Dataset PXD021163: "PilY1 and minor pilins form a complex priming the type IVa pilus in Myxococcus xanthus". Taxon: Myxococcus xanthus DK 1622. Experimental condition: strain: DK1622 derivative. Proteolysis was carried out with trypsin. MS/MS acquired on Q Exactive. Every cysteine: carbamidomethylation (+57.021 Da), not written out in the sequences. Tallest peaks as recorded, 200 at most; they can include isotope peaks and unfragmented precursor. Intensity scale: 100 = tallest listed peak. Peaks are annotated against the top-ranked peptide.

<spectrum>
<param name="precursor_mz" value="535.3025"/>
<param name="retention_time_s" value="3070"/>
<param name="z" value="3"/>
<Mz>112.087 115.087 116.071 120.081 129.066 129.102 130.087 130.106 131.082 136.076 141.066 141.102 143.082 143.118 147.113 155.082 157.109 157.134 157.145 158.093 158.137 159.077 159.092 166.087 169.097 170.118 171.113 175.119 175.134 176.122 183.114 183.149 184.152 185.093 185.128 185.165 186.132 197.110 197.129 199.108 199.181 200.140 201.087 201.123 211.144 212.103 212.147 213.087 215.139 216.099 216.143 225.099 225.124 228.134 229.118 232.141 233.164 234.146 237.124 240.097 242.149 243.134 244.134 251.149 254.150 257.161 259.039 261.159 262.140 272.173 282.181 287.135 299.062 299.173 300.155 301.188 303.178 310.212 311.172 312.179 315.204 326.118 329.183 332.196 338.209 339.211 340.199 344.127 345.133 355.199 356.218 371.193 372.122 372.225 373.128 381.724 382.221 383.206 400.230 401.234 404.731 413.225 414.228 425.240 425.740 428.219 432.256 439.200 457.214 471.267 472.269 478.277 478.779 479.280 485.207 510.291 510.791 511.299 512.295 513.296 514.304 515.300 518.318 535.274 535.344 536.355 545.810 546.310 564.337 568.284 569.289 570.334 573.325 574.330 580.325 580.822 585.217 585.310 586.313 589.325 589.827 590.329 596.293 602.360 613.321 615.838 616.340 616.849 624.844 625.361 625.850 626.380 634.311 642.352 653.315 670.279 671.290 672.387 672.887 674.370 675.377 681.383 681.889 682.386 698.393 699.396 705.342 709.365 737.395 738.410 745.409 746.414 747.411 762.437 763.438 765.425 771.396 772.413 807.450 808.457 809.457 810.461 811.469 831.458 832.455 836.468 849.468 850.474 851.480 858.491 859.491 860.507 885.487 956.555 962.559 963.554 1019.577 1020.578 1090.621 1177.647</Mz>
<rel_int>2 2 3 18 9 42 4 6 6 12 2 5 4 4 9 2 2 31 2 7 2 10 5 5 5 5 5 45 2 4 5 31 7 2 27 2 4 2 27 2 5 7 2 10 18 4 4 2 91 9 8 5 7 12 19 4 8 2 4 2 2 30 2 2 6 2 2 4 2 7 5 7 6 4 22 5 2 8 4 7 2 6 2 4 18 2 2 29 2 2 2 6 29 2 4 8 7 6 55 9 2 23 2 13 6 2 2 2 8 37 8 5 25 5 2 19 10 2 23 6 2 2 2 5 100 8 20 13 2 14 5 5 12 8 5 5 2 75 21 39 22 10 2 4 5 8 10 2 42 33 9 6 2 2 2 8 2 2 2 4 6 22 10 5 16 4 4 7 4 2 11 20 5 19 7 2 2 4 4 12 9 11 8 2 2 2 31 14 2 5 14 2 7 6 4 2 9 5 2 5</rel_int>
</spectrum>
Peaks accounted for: Imm-R-NH3 = 112.087, y1-H2O = 157.109, y1-NH3 = 158.093, y1 = 175.119, y1 iso1 = 176.122, a2 = 215.139, internal-SAG = 216.099, a2 iso1 = 216.143, b2-H2O = 225.124, internal-AGL = 242.149, b2 = 243.134, internal-ASAG = 287.135, y2 = 312.179, internal-SAGL = 329.183, b3-H2O = 338.209, b3-H2O iso1 = 339.211, b3 = 356.218, y6 2+ = 381.724, y3 = 413.225, y3 iso1 = 414.228, y7 2+ = 425.240, y7 2+ iso1 = 425.740, y9 2+ = 510.291, y9 2+ iso1 = 510.791, y4 = 512.295, y4 iso1 = 513.296, y4 iso2 = 514.304, y10 2+ = 545.810, y10 2+ iso1 = 546.310, y11-H2O 2+ = 580.325, y11-H2O 2+ iso1 = 580.822, y11 2+ = 589.325, y11 2+ iso1 = 589.827, y11 2+ iso2 = 590.329, y12-H2O 2+ = 615.838, y12-H2O 2+ iso1 = 616.340, y12 2+ = 624.844, b7 = 642.352, y13-H2O 2+ = 672.387, y13-H2O 2+ iso1 = 672.887, y13 2+ = 681.383, y13 2+ iso1 = 681.889, y13 2+ iso2 = 682.386, y6-NH3 = 745.409, y6 = 762.437, y6 iso1 = 763.438, y7-H2O = 831.458, y7 = 849.468, y7 iso1 = 850.474, y7 iso2 = 851.480, y8 = 962.559, y8 iso1 = 963.554, y9 = 1019.577, y9 iso1 = 1020.578, y10 = 1090.621, y11 = 1177.647
What it could be:
  EIIASAGLSHLVTHR, probability 0.99
Elemental formula: C70H118N22O21 | Theoretical neutral mass: 1602.8842 Da | Bonds covered: 12 of 14 | Protein: O-methyltransferase (MXAN_6628, Q1CXX7) | Position in protein: 204-218 | Organism: Myxococcus xanthus | Observed mass: 1602.886 Da | Order not fixed by the main ion series: E1-I2, H10-L11